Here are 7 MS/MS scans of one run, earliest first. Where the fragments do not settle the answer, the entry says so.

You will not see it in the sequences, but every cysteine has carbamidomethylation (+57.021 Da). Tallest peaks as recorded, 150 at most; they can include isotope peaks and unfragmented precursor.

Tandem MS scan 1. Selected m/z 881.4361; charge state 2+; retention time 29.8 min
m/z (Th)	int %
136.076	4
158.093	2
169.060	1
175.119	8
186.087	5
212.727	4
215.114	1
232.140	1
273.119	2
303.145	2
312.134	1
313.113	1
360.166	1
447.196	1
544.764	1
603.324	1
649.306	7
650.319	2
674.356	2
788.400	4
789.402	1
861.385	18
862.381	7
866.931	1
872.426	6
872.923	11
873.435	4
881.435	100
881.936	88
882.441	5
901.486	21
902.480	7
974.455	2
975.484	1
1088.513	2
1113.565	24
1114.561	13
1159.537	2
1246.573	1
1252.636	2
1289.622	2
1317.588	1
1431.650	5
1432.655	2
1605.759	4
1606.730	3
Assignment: unknown
Measured neutral mass: 1760.858 Da

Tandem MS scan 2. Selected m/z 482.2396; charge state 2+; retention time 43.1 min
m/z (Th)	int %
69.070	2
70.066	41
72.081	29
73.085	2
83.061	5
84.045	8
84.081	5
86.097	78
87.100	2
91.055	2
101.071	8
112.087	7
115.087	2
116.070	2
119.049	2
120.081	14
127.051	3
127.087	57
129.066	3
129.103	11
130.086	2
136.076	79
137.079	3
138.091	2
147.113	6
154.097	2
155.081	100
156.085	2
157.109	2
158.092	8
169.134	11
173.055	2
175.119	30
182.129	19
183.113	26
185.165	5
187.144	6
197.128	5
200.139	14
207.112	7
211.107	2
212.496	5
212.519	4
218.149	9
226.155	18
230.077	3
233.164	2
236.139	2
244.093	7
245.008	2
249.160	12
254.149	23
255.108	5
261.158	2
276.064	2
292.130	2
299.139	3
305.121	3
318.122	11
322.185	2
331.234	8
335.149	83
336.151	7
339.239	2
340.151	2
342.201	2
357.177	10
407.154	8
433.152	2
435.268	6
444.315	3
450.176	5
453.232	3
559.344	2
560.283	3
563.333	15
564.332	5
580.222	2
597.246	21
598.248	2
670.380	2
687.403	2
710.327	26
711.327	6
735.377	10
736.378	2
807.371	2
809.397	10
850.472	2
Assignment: GPVIFDCR
ID confidence: 99%
Precursor mass error: +0.3 ppm
Intensity explained: 62%
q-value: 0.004
From protein: Acetolactate synthase (SAMN04488557_1224, A0A1I7N3T5)
Measured neutral mass: 962.465 Da
Interpreted peaks: immonium P (70.066) | immonium V (72.081) | immonium V isotope (73.085) | immonium L/I (86.097) | immonium L/I isotope (87.100) | immonium R-NH3 (112.087) | immonium F (120.081) | a_2 (127.087) | b_2 (155.081) | b_2 isotope (156.085) | y_1-H2O (157.109) | y_1-NH3 (158.092) | int(PV-CO) (169.134) | y_1 (175.119) | int(PV) (197.128) | a_3 (226.155) | int(IF-CO) (233.164) | b_3-H2O (236.139) | b_3 (254.149) | int(IF) (261.158) | int(DC) (276.064) | y_2-NH3 (318.122) | y_2 (335.149) | y_2 isotope (336.151) | y_3-NH3 (433.152) | y_3 (450.176) | y_4-NH3 (580.222) | y_4 (597.246) | y_4 isotope (598.248) | y_5 (710.327) | y_5 isotope (711.327) | y_6 (809.397)

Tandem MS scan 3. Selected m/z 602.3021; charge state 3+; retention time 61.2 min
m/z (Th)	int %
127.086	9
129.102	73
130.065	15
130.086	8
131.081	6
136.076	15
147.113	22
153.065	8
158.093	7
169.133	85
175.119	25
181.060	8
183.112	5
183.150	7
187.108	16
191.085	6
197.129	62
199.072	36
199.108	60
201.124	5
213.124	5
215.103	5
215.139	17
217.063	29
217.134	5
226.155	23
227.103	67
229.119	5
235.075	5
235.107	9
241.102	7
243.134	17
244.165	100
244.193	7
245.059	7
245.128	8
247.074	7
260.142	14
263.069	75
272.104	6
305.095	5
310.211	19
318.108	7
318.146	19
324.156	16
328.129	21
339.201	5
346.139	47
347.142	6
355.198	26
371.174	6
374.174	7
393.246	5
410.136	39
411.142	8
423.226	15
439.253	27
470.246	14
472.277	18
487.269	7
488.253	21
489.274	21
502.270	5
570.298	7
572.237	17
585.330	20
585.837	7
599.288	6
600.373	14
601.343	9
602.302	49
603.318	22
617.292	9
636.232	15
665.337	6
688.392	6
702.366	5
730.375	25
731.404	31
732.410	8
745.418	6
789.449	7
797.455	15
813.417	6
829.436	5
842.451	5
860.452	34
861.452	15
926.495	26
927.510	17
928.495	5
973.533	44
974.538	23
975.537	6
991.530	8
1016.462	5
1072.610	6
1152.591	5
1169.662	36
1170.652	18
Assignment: M[+15.9949]EFPN[+0.9840]PVIEMKVEPK
ID confidence: 90%
Precursor mass error: +3.2 ppm
Intensity explained: 39%
From protein: Elongation factor G (fusA, A0A1I7NCV8)
Measured neutral mass: 1803.884 Da
Interpreted peaks: y_1-H2O (129.102) | y_1-NH3 (130.086) | y_1 (147.113) | y_3++ (187.108) | y_2-H2O (226.155) | y_2 (244.165) | int(PVI) (310.211) | y_3-H2O (355.198) | int(IEM) (374.174) | int(PVIE) (439.253) | y_4 (472.277) | y_8++ (487.269) | int(EMKV) (488.253) | int(IEMK) (502.270) | int(PVIEM) (570.298) | b_5-CH4SO (572.237) | y_10++ (585.330) | y_5 (600.373) | p+++ (602.302) | b_5 (636.232) | y_6 (731.404) | y_6 isotope (732.410) | y_14++ (829.436) | y_7-H2O (842.451) | y_7 (860.452) | y_7 isotope (861.452) | y_8 (973.533) | y_8 isotope (974.538) | y_8 2nd isotope (975.537) | y_9 (1072.610) | y_10 (1169.662)

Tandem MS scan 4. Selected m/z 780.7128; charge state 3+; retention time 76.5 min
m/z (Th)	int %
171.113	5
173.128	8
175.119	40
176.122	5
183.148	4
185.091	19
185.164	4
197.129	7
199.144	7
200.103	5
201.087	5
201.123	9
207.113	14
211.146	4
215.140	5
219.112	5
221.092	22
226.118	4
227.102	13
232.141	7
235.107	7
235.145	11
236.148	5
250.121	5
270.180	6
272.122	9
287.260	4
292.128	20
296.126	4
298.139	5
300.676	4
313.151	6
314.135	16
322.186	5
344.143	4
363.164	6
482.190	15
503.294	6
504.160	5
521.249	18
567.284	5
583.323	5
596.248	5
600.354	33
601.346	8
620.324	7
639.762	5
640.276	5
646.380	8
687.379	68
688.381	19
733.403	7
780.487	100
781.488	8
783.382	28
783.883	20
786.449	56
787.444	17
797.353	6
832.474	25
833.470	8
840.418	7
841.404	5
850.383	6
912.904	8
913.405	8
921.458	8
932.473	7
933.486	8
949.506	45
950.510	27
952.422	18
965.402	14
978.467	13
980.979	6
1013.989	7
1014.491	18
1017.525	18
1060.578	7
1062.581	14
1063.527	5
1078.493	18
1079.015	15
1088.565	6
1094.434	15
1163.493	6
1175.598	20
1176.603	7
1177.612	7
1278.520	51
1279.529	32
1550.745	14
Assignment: SPEANYLPGPDDIYVSPSQIR, carrying a sodium ion in place of a proton (+21.982 Da) at an undetermined site
ID confidence: 90%
From protein: Transcription termination factor Rho (rho, N0BBI6)
Measured neutral mass: 2339.117 Da
Interpreted peaks: y_1 (175.119) | y_1 isotope (176.122) | b_2 (185.091) | int(EA) (201.087) | int(PE) (227.102) | int(SPS) (272.122) | b_3-H2O (296.126) | int(PEA) (298.139) | y_5++ (300.676) | int(PSQ) (313.151) | b_3 (314.135) | b_5-NH3 (482.190) | y_4 (503.294) | y_5-NH3 (583.323) | y_5 (600.354) | y_6 (687.379) | y_6 isotope (688.381) | y_14++ (783.382) | y_14++ isotope (783.883) | y_7 (786.449) | y_16++ (921.458) | y_8-NH3 (932.473) | y_8 (949.506) | y_8 isotope (950.510) | y_17++ (978.467) | y_18++ (1013.989) | y_9 (1062.581) | b_11 (1163.493) | b_12 (1278.520) | b_12 isotope (1279.529)

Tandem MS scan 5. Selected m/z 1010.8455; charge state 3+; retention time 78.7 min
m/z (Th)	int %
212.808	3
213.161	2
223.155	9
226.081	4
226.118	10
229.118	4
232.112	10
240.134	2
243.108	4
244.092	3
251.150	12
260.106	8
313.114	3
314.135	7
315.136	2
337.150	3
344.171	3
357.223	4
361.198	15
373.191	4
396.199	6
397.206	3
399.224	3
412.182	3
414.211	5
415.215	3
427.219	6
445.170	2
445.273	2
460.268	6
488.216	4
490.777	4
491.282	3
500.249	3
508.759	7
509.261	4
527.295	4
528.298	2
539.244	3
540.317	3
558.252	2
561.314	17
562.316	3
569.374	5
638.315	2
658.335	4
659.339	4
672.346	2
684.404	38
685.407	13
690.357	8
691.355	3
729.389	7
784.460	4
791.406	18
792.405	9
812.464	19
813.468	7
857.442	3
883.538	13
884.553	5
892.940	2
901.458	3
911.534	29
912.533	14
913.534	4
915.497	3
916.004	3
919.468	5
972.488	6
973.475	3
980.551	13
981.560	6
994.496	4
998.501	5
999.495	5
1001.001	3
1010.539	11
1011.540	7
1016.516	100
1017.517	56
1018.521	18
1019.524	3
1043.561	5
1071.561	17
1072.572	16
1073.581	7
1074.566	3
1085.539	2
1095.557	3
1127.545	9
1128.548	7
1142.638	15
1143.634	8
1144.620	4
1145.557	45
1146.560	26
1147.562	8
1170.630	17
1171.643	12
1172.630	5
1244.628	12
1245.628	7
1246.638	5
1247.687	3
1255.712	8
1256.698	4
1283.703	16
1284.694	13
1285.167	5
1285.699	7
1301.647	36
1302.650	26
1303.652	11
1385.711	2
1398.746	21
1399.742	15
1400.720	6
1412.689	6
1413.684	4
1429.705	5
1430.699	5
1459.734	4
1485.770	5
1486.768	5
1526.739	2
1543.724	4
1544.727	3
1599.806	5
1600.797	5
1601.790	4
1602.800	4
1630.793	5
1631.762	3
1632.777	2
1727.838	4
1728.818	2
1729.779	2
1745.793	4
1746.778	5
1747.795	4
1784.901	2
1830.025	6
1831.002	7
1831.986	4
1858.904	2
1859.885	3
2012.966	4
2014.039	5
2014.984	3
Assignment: SLRVLDGAVCVLDSNQGVEPQTETVWR with an M+2 precursor
ID confidence: 98%
Intensity explained: 75%
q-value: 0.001
Measured neutral mass: 3029.515 Da (M+2 peak)
Interpreted peaks: int(VL) (213.161) | int(PQ) (226.118) | int(LD) (229.118) | int(VC-CO) (232.112) | int(NQ) (243.108) | int(DGA) (244.092) | int(VC) (260.106) | y_2-NH3 (344.171) | b_3 (357.223) | y_2 (361.198) | int(CVL) (373.191) | y_6++ (396.199) | int(VLDS) (415.215) | int(DSNQ) (445.170) | y_3 (460.268) | int(CVLD) (488.216) | y_8-NH3++ (500.249) | y_8++ (508.759) | y_8++ isotope (509.261) | y_4 (561.314) | y_4 isotope (562.316) | b_5 (569.374) | y_5-H2O (672.346) | b_6 (684.404) | b_6 isotope (685.407) | y_5 (690.357) | y_5 isotope (691.355) | y_6 (791.406) | y_6 isotope (792.405) | b_8 (812.464) | b_8 isotope (813.468) | a_9 (883.538) | b_17++ (892.940) | y_7-H2O (901.458) | b_9 (911.534) | b_9 isotope (912.533) | b_9 2nd isotope (913.534) | y_7 (919.468) | y_8-H2O (998.501) | y_8-NH3 (999.495) | y_8 (1016.516) | y_8 isotope (1017.517) | y_8 2nd isotope (1018.521) | y_8 3rd isotope (1019.524) | a_10 (1043.561) | b_10 (1071.561) | b_10 isotope (1072.572) | b_10 2nd isotope (1073.581) | y_9-H2O (1127.545) | y_9-H2O isotope (1128.548) | a_11 (1142.638) | a_11 isotope (1143.634) | y_9 (1145.557) | y_9 isotope (1146.560) | y_9 2nd isotope (1147.562) | b_11 (1170.630) | y_10 (1244.628) | y_10 isotope (1245.628) | y_10 2nd isotope (1246.638) | a_12 (1255.712) | b_12 (1283.703) | y_11 (1301.647) | y_11 isotope (1302.650) | y_11 2nd isotope (1303.652) | b_13 (1398.746) | b_13 isotope (1399.742) | y_12-NH3 (1412.689) | y_12-NH3 isotope (1413.684) | y_12 (1429.705) | y_12 isotope (1430.699) | b_14 (1485.770) | b_14 isotope (1486.768) | y_13-NH3 (1526.739) | y_13 (1543.724) | y_13 isotope (1544.727) | b_15 (1599.806) | b_15 isotope (1600.797) | b_15 2nd isotope (1601.790) | b_15 3rd isotope (1602.800) | y_14 (1630.793) | y_15 (1745.793) | b_17 (1784.901) | y_16 (1858.904)

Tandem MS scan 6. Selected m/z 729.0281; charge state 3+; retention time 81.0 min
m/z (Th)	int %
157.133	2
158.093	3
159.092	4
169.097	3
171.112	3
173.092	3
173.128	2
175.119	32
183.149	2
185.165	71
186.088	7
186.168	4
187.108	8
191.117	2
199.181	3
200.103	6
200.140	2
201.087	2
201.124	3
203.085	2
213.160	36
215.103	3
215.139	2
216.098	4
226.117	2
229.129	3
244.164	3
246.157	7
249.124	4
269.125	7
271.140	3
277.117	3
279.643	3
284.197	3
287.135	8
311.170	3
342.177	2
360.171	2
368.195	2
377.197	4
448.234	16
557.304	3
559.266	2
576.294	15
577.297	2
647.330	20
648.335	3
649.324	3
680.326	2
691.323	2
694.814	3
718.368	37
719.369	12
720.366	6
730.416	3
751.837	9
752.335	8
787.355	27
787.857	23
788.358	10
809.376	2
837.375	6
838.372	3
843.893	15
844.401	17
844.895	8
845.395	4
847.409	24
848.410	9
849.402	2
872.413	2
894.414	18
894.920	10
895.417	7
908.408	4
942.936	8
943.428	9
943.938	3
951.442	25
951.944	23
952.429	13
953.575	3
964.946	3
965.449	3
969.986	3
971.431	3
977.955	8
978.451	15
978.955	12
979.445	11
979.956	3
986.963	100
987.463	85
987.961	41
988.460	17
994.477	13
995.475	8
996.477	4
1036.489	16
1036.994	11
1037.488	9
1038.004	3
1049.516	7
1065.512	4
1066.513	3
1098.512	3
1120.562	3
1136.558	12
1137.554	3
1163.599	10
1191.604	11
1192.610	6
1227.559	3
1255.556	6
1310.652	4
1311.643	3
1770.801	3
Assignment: IVANTLANTEAAFEAAQAMAR with a sodium ion in place of a proton (+21.982 Da) (unlocalised)
ID confidence: 90%
From protein: Phasin domain-containing protein (SAMN04488557_3323, A0A1I7NSX7)
Measured neutral mass: 2184.062 Da
Interpreted peaks: y_1-NH3 (158.093) | int(VA) (171.112) | int(EA-CO) (173.092) | y_1 (175.119) | a_2 (185.165) | int(AN) (186.088) | a_2 isotope (186.168) | int(AQ) (200.103) | int(EA) (201.087) | int(AM) (203.085) | b_2 (213.160) | int(TL) (215.139) | int(NT) (216.098) | y_2-NH3 (229.129) | y_2 (246.157) | int(FE-CO) (249.124) | int(ANT-H2O) (269.125) | int(AAQ) (271.140) | int(FE) (277.117) | b_3 (284.197) | int(ANT) (287.135) | int(AAQA) (342.177) | y_3-NH3 (360.171) | y_3 (377.197) | y_4 (448.234) | y_5-NH3 (559.266) | y_5 (576.294) | y_5 isotope (577.297) | y_6 (647.330) | y_6 isotope (648.335) | y_13++ (694.814) | y_7 (718.368) | y_7 isotope (719.369) | y_7 2nd isotope (720.366) | y_14++ (751.837) | y_14++ isotope (752.335) | y_15++ (787.355) | y_15++ isotope (787.857) | y_15++ 2nd isotope (788.358) | y_16++ (843.893) | y_16++ isotope (844.401) | y_16++ 2nd isotope (844.895) | y_16++ 3rd isotope (845.395) | y_8 (847.409) | y_8 isotope (848.410) | y_17++ (894.414) | y_17++ isotope (894.920) | y_17++ 2nd isotope (895.417) | y_18-NH3++ (942.936) | y_18++ (951.442) | y_18++ isotope (951.944) | y_19-H2O++ (977.955) | y_19-NH3++ (978.451) | y_19-NH3++ isotope (978.955) | y_19++ (986.963) | y_19++ isotope (987.463) | y_19++ 2nd isotope (987.961) | y_19++ 3rd isotope (988.460) | y_9 (994.477) | y_9 isotope (995.475) | y_9 2nd isotope (996.477) | y_20++ (1036.489) | y_20++ isotope (1036.994) | y_20++ 2nd isotope (1037.488) | b_10 (1049.516) | y_10 (1065.512) | y_10 isotope (1066.513) | b_11 (1120.562) | y_11 (1136.558) | y_11 isotope (1137.554) | a_12 (1163.599) | b_12 (1191.604) | b_12 isotope (1192.610) | y_17-NH3 (1770.801)

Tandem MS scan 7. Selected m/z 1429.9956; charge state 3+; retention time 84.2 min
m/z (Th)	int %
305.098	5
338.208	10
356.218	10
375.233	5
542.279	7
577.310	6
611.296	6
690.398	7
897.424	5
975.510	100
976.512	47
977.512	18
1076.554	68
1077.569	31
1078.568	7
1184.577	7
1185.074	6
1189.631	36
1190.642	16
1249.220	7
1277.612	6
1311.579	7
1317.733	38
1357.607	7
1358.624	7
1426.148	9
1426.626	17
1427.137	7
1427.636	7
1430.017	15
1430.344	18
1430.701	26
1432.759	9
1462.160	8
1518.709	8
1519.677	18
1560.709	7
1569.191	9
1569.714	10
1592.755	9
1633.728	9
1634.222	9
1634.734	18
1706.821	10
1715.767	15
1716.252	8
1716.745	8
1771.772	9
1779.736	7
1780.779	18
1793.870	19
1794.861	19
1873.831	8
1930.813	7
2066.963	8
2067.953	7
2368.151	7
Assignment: ELIADSVEYMVNAHCADAMVCISNCDKITPGMLMASLR with an M+2 precursor
ID confidence: 80%
Other contenders: ELIADSVEYMVN[+0.9840]AHCADAMVCISNCDKITPGMLMASLR with an M+1 precursor (prob. 15%)
Measured neutral mass: 4286.965 Da (M+2 peak)
Interpreted peaks, assuming the first: b_3-H2O (338.208) | b_3 (356.218) | y_3 (375.233) | b_5 (542.279) | y_5 (577.310) | b_6-H2O (611.296) | y_6 (690.398) | y_16++ (897.424) | y_9 (975.510) | y_9 isotope (976.512) | y_9 2nd isotope (977.512) | y_10 (1076.554) | y_21++ (1184.577) | y_21++ isotope (1185.074) | y_11 (1189.631) | y_11 isotope (1190.642) | y_23++ (1277.612) | y_12 (1317.733) | y_24++ (1357.607) | y_25++ (1426.148) | y_13 (1432.759) | y_27++ (1518.709) | y_29++ (1633.728) | y_29++ isotope (1634.222) | y_29++ 2nd isotope (1634.734) | y_15 (1706.821) | b_15-NH3 (1715.767) | y_16 (1793.870) | y_16 isotope (1794.861) | y_18 (2066.963) | y_18 isotope (2067.953) | y_21 (2368.151)

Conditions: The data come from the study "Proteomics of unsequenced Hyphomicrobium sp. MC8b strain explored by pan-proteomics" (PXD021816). Source organism: Hyphomicrobium sp. MC8b. Sample conditions: strain: MC8b; material: cells; medium: mineral minimal medium; time: exponential phase; genome: PRJEB40967. Digestion of the proteins employed trypsin. Analysis was carried out on Q Exactive HF.